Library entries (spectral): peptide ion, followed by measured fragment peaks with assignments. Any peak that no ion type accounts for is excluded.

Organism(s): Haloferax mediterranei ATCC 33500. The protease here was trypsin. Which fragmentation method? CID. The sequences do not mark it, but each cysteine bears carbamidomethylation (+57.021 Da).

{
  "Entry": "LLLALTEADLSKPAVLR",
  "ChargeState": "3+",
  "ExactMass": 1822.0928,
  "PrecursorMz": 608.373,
  "peak_list": [
  {"mz": 70.064, "intensity": 3, "label": "Imm-P"},
  {"mz": 86.096, "intensity": 100, "label": "Imm-L/I"},
  {"mz": 169.097, "intensity": 5, "label": "internal PA"},
  {"mz": 175.121, "intensity": 3, "label": "y1"},
  {"mz": 199.179, "intensity": 70, "label": "a2"},
  {"mz": 227.175, "intensity": 39, "label": "b2"},
  {"mz": 298.212, "intensity": 8, "label": "internal LLA"},
  {"mz": 340.256, "intensity": 15, "label": "b3"},
  {"mz": 385.747, "intensity": 6, "label": "y7^2"},
  {"mz": 411.293, "intensity": 6, "label": "b4"},
  {"mz": 458.300, "intensity": 3, "label": "y4"},
  {"mz": 555.370, "intensity": 10, "label": "y5"},
  {"mz": 599.843, "intensity": 6, "label": "y11^2"},
  {"mz": 650.367, "intensity": 17, "label": "y12^2"},
  {"mz": 683.458, "intensity": 4, "label": "y6"},
  {"mz": 697.916, "intensity": 3, "label": "y13-18^2"},
  {"mz": 706.913, "intensity": 14, "label": "y13^2"},
  {"mz": 707.417, "intensity": 16, "label": "y13^2+i"},
  {"mz": 742.425, "intensity": 27, "label": "y14^2"},
  {"mz": 770.486, "intensity": 6, "label": "y7"},
  {"mz": 798.971, "intensity": 45, "label": "y15^2"},
  {"mz": 998.606, "intensity": 4, "label": "y9"},
  {"mz": 1069.638, "intensity": 3, "label": "y10"}
]
}
Confidence: 0.99

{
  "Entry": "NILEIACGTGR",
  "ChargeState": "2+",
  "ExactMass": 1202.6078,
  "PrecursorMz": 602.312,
  "peak_list": [
  {"mz": 86.095, "intensity": 21, "label": "Imm-L/I"},
  {"mz": 102.054, "intensity": 9, "label": "Imm-E"},
  {"mz": 159.077, "intensity": 9, "label": "internal GT"},
  {"mz": 200.139, "intensity": 100, "label": "a2"},
  {"mz": 215.140, "intensity": 8, "label": "internal LE-28"},
  {"mz": 228.133, "intensity": 42, "label": "b2"},
  {"mz": 243.131, "intensity": 6, "label": "internal LE"},
  {"mz": 341.216, "intensity": 18, "label": "b3"},
  {"mz": 367.686, "intensity": 3, "label": "y7^2"},
  {"mz": 390.208, "intensity": 12, "label": "y4"},
  {"mz": 453.228, "intensity": 4, "label": "b4-17"},
  {"mz": 470.257, "intensity": 19, "label": "b4"},
  {"mz": 488.745, "intensity": 9, "label": "y9^2"},
  {"mz": 533.201, "intensity": 3, "label": "y5-17"},
  {"mz": 545.284, "intensity": 4, "label": "y10^2"},
  {"mz": 550.239, "intensity": 14, "label": "y5"},
  {"mz": 583.334, "intensity": 4, "label": "b5"},
  {"mz": 593.301, "intensity": 4, "label": "precursor-18^2"},
  {"mz": 593.799, "intensity": 8, "label": "precursor-17^2"},
  {"mz": 604.248, "intensity": 3, "label": "y6-17"},
  {"mz": 621.278, "intensity": 23, "label": "y6"},
  {"mz": 734.355, "intensity": 17, "label": "y7"},
  {"mz": 863.405, "intensity": 21, "label": "y8"},
  {"mz": 976.486, "intensity": 26, "label": "y9"}
]
}
Confidence: 0.99

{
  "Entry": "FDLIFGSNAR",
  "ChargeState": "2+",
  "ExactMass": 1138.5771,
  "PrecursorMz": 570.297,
  "peak_list": [
  {"mz": 86.096, "intensity": 63, "label": "Imm-L/I"},
  {"mz": 120.081, "intensity": 16, "label": "Imm-F"},
  {"mz": 175.117, "intensity": 4, "label": "y1"},
  {"mz": 199.178, "intensity": 16, "label": "internal LI-28"},
  {"mz": 227.177, "intensity": 10, "label": "internal LI"},
  {"mz": 235.109, "intensity": 15, "label": "a2"},
  {"mz": 259.102, "intensity": 4, "label": "internal GSN"},
  {"mz": 263.099, "intensity": 25, "label": "b2"},
  {"mz": 342.201, "intensity": 6, "label": "internal DLI"},
  {"mz": 348.193, "intensity": 4, "label": "a3"},
  {"mz": 360.198, "intensity": 3, "label": "y3"},
  {"mz": 376.183, "intensity": 49, "label": "b3"},
  {"mz": 430.742, "intensity": 3, "label": "y8-17^2"},
  {"mz": 439.249, "intensity": 2, "label": "y8^2"},
  {"mz": 447.232, "intensity": 11, "label": "y4"},
  {"mz": 461.275, "intensity": 5, "label": "a4"},
  {"mz": 489.274, "intensity": 15, "label": "b4"},
  {"mz": 504.254, "intensity": 18, "label": "y5"},
  {"mz": 636.332, "intensity": 4, "label": "b5"},
  {"mz": 651.321, "intensity": 100, "label": "y6"},
  {"mz": 764.402, "intensity": 26, "label": "y7"},
  {"mz": 780.386, "intensity": 4, "label": "b7"},
  {"mz": 877.489, "intensity": 14, "label": "y8"},
  {"mz": 992.525, "intensity": 5, "label": "y9"}
]
}
Confidence: 0.99